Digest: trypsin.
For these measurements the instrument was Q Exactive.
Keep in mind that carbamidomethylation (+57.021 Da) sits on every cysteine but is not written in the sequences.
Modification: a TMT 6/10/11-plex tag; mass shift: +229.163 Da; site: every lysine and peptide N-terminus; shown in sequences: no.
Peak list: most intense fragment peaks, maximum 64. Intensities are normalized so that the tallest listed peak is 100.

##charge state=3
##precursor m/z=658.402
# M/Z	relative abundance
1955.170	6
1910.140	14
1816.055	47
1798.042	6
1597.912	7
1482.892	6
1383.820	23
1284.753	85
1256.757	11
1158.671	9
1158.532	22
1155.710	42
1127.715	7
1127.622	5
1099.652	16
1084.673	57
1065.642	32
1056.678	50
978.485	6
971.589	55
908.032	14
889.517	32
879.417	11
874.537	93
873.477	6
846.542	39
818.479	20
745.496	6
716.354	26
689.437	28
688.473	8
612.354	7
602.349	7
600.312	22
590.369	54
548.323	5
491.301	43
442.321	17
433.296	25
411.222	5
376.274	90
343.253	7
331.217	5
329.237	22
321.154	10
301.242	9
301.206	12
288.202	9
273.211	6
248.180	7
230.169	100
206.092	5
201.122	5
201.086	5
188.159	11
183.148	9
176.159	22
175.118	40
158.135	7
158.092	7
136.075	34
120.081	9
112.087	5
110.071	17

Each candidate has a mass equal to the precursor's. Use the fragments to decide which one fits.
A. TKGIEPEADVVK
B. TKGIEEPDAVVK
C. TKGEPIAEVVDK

C

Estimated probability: 99%
Peaks accounted for: internal AE = 201.086, whole tag = 230.169, b1 = 331.217, y1 = 376.274, internal EPIA = 411.222, y2 = 491.301, y3 = 590.369, b2 = 688.473, y4 = 689.437, b3 = 745.496, y5 = 818.479, a4 = 846.542, b4 = 874.537, y6 = 889.517, b5 = 971.589, a6 = 1056.678, b6 = 1084.673, y8 = 1099.652, a7 = 1127.715, b7 = 1155.710, a8 = 1256.757, b8 = 1284.753, b9 = 1383.820, b10 = 1482.892, b11 = 1597.912